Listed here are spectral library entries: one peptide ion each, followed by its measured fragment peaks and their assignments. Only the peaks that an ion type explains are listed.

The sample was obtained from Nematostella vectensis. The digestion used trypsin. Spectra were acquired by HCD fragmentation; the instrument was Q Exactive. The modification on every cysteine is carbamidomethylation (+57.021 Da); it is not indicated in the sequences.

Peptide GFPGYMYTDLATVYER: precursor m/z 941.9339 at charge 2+
BEGIN PEAKS
136.076;47% <Imm-Y>
155.082;27% <int. PG>
175.120;16% <y1>
318.145;94% <int. PGY>
449.188;14% <int. PGYM>
467.225;47% <y3>
667.339;47% <y5>
738.386;43% <y6>
839.891;68% <y14 2+>
840.394;78% <y14 2+ isotope>
851.465;58% <y7>
966.493;28% <y8>
1067.537;68% <y9>
1230.585;100% <y10>
1361.643;82% <y11>
1581.708;21% <y13>
END PEAKS
Match confidence: almost certain, 99%

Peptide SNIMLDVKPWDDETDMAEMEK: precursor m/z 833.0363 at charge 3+
BEGIN PEAKS
174.087;5% <a2>
185.056;10% <b2-NH3>
202.082;100% <b2>
217.137;11% <int. IM-CO>
228.170;8% <int. VK>
229.118;3% <int. LD>
245.132;8% <int. IM>
258.144;3% <y2-H2O>
276.157;5% <y2>
284.139;3% <int. PW>
287.172;8% <a3>
298.140;4% <b3-NH3>
315.166;38% <b3>
328.188;6% <int. LDV>
360.159;21% <int. MLD>
399.165;3% <int. PWD>
407.196;8% <y3>
446.206;5% <b4>
459.228;10% <int. MLDV>
514.194;4% <int. PWDD>
536.237;3% <y4>
559.291;3% <b5>
607.274;6% <y5>
738.315;10% <y6>
798.813;13% <y13 2+>
853.343;6% <y7>
862.858;11% <y14 2+>
912.393;6% <y15 2+>
912.896;8% <y15 2+ isotope>
954.391;9% <y8>
969.911;8% <y16 2+>
1026.454;9% <y17 2+>
1026.951;14% <y17 2+ isotope>
1083.440;5% <y9>
1091.970;11% <y18 2+>
1092.472;23% <y18 2+ isotope>
1198.458;6% <y10>
1313.497;5% <y11>
1499.562;4% <y12>
1596.619;45% <y13>
END PEAKS
Match confidence: almost certain, 99%

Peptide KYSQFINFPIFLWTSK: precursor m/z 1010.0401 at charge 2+
BEGIN PEAKS
147.113;22% <y1>
159.092;51% <Imm-W>
183.149;8% <int. PI-CO>
211.144;4% <int. PI>
216.098;22% <int. SQ>
216.134;10% <y2-H2O>
233.165;8% <int. FI-CO>
234.145;59% <y2>
261.159;8% <int. FI>
274.154;8% <b2-H2O>
292.165;25% <b2>
317.181;8% <y3-H2O>
335.192;80% <y3>
358.211;17% <int. FPI>
363.166;25% <int. SQF>
375.202;8% <int. FIN>
471.296;13% <int. PIFL>
476.249;11% <int. SQFI>
490.230;16% <b4-NH3>
503.263;11% <y4-H2O>
507.256;7% <b4>
521.272;91% <y4>
526.230;9% <int. YSQF>
619.828;5% <b10 2+>
626.330;11% <a5>
634.356;40% <y5>
654.323;21% <b5>
657.375;9% <int. PIFLW>
739.414;13% <a6>
758.422;5% <int. PIFLWT>
767.408;30% <b6>
781.424;41% <y6>
864.429;8% <b7-NH3>
881.444;20% <b7>
973.548;5% <y8-H2O>
991.561;100% <y8>
1001.034;16% <precursor-H2O 2+>
1001.529;37% <precursor-NH3 2+>
1028.519;40% <b8>
1138.629;32% <y9>
1238.659;26% <b10>
1252.670;59% <y10>
1365.759;38% <y11>
1385.727;21% <b11>
1498.813;35% <b12>
1512.828;23% <y12>
1640.872;9% <y13>
1684.888;11% <b13>
1685.891;14% <b13 isotope>
1727.926;16% <y14>
1728.927;22% <y14 isotope>
1785.943;5% <b14>
1890.966;8% <y15>
END PEAKS
Match confidence: almost certain, 99%

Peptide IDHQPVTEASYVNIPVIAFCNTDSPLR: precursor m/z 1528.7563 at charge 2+
BEGIN PEAKS
266.126;14% <int. HQ>
366.176;18% <b3>
385.255;4% <y3>
472.289;32% <y4>
476.226;3% <b4-H2O>
494.235;41% <b4>
690.351;7% <b6>
802.402;5% <y7>
920.442;7% <b8>
962.435;5% <y8>
991.481;16% <b9>
1109.505;8% <y9>
1176.584;21% <b21-NH3 2+>
1180.544;21% <y10>
1241.566;5% <b11>
1340.656;17% <b12>
1414.693;12% <y25 2+>
1454.690;16% <b13>
1472.738;5% <y13-NH3>
1489.744;100% <y13>
1520.250;23% <precursor-NH3 2+>
1567.763;44% <b14>
1602.818;5% <y14>
1716.857;19% <y15>
1815.931;15% <y16>
2066.027;7% <y18>
2137.072;17% <y19>
2266.101;7% <y20>
2367.161;5% <y21>
2563.274;31% <y23>
END PEAKS
Match confidence: almost certain, 99%